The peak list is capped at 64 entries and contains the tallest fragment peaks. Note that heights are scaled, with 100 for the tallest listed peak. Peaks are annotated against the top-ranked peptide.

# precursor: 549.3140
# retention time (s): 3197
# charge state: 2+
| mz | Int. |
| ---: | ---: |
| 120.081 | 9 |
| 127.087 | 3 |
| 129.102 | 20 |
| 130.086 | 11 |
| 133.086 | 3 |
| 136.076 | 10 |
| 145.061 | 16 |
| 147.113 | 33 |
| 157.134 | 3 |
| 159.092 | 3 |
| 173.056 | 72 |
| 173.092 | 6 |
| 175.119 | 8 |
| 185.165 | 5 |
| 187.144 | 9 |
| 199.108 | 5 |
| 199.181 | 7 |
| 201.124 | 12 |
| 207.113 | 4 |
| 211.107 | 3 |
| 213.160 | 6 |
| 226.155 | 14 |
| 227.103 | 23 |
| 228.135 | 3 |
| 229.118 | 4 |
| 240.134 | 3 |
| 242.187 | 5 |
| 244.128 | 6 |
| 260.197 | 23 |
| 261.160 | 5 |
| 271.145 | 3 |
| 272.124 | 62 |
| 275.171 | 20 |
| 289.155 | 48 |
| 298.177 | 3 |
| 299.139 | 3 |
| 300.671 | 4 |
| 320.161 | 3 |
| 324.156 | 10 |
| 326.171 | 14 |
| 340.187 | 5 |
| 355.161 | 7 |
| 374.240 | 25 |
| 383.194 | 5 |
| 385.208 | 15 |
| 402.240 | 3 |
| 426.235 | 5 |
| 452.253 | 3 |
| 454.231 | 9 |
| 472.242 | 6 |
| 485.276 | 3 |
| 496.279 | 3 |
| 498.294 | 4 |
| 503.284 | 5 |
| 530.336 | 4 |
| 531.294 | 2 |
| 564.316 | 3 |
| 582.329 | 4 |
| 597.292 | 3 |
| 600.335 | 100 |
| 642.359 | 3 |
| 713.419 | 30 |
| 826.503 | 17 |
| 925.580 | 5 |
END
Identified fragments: [(147.113, "y1"), (275.171, "y3"), (374.240, "y4"), (503.284, "y5"), (600.335, "y6"), (300.671, "y6^2"), (713.419, "y7"), (826.503, "y8"), (925.580, "y9"), (173.056, "b1"), (272.124, "b2"), (385.208, "b3"), (498.294, "b4"), (129.102, "y1-H2O"), (130.086, "y1-NH3"), (201.124, "y2-NH3"), (485.276, "y5-H2O"), (582.329, "y6-H2O"), (145.061, "a1"), (244.128, "a2"), (185.165, "internal VL-CO"), (199.108, "internal PE-CO"), (211.107, "internal EV-H2O"), (213.160, "internal VL"), (227.103, "internal PE"), (228.135, "internal VGA"), (229.118, "internal EV"), (326.171, "internal PEV"), (340.187, "internal LPE"), (383.194, "internal PEVG"), (454.231, "internal PEVGA")]
Interpretation: (carb)-EVLLPEVGAK [confident]
Modifications: carbamylation on the N-terminus | Matched intensity: 71%

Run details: The sample was prepared from Homo sapiens. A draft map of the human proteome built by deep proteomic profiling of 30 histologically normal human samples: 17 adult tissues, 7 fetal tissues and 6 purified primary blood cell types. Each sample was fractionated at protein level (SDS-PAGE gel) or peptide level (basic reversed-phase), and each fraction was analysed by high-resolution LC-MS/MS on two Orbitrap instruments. Protein cleavage by trypsin. Fragmentation used: HCD.